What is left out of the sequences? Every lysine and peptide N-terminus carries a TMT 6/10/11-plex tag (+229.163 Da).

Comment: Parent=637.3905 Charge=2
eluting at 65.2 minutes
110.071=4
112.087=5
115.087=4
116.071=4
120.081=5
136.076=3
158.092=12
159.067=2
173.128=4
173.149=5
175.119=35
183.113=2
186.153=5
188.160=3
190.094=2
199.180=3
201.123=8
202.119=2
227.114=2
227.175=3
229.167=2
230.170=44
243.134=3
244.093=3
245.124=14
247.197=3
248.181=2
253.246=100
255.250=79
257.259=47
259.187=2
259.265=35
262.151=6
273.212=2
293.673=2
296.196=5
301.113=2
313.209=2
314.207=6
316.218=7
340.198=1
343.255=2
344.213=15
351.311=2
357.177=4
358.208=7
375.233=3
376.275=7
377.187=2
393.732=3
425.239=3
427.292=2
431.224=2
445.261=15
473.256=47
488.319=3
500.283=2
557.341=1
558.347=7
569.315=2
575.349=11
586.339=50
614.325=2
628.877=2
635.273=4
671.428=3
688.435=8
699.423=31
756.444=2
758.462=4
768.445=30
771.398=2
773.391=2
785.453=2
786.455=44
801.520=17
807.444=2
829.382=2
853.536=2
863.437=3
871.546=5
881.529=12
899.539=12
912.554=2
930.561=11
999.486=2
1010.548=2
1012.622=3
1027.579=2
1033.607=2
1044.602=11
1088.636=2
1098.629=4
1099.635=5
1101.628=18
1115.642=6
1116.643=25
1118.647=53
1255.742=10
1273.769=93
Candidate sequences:
  NELISLLSR	confident, 99%
Theoretical neutral mass: 1272.7604 Da
Intensity explained: 52%
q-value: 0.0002
Precursor neutral mass: 1272.766 Da
Marked peaks: {"112.087": "immonium R-NH3", "158.092": "y1-NH3", "175.119": "y1", "230.170": "tag ion", "245.124": "y2-NH3", "262.151": "y2", "296.196": "int. LIS-H2O", "314.207": "int. LIS", "316.218": "a1", "344.213": "b1", "358.208": "y3-NH3", "375.233": "y3", "427.292": "int. LISL", "445.261": "a2", "473.256": "b2", "488.319": "y4", "557.341": "y5-H2O", "558.347": "a3", "569.315": "b3-NH3", "575.349": "y5", "586.339": "b3", "628.877": "prec-NH3++", "671.428": "a4", "688.435": "y6", "699.423": "b4", "758.462": "a5", "768.445": "b5-H2O", "786.455": "b5", "801.520": "y7", "871.546": "a6", "881.529": "b6-H2O", "899.539": "b6", "912.554": "y8-H2O", "930.561": "y8", "1012.622": "b7", "1273.769": "prec"}

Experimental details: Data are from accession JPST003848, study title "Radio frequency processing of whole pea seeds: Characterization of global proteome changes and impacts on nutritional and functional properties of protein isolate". Organism(s): Lathyrus oleraceus subsp. oleraceus. Enzyme used for proteolysis: trypsin. The measurements were made on Q Exactive.